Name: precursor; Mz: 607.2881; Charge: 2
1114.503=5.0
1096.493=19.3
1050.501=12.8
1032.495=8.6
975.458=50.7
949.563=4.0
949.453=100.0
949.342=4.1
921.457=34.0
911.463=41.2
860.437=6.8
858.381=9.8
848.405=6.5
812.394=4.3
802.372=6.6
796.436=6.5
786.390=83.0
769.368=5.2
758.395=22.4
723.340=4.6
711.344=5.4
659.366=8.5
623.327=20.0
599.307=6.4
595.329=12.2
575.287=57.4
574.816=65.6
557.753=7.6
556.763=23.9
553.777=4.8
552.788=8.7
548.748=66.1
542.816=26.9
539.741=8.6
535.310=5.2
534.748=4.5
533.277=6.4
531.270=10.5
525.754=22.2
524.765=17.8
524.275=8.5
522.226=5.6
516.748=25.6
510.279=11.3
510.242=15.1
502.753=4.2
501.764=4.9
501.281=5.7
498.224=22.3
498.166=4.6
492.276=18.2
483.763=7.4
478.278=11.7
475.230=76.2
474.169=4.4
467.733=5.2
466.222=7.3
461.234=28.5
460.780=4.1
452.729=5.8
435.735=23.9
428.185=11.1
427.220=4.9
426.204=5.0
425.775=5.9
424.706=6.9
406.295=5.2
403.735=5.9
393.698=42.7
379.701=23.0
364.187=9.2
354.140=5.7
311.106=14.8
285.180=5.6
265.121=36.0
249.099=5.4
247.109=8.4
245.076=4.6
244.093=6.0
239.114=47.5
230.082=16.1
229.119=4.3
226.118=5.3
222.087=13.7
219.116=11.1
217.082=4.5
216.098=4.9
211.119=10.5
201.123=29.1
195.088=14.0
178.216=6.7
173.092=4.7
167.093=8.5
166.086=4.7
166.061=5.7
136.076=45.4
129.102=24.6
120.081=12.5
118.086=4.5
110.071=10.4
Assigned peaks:
* 118.086 = y1 +V
* 265.121 = y2 +M(ox)
* 428.185 = y3 +Y
* 860.437 = y6 +RIY
* 975.458 = y7 +D
* 556.763 = y8++ +H
* 239.114 = b2 +TH
* 354.140 = b3 +D
* 510.242 = b4 +R
* 623.327 = b5 +I
* 786.390 = b6 +Y
* 393.698 = b6++
* 949.453 = b7 +Y
* 475.230 = b7++
* 1096.493 = b8 +M(ox)
* 548.748 = b8++
* 201.123 = y2-CH4SO
* 364.187 = y3-CH4SO
* 796.436 = y6-CH4SO
* 911.463 = y7-CH4SO
* 524.765 = y8-CH4SO++
* 247.109 = b4-NH3++
* 769.368 = b6-NH3
* 466.222 = b7-H2O++
* 1032.495 = b8-CH4SO
* 539.741 = b8-H2O++
* 211.119 = a2
* 595.329 = a5
* 758.395 = a6
* 921.457 = a7
* 575.287 = parent-CH4SO++
* 311.106 = int YM(ox)
* 474.169 = int YYM(ox)
* 110.071 = imm. H
* 136.076 = imm. Y
Peptide call: THDRIYYM(ox)V, 0.60; else THDRLYYM(ox)V, 0.35

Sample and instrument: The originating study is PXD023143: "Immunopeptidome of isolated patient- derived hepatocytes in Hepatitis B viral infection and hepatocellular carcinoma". The sample is from Homo sapiens. Sample details: extract: HLA-I bound peptides (immunoprecipitation). The workflow contained no protease digestion step. Data were collected with HCD fragmentation on Orbitrap Fusion Lumos.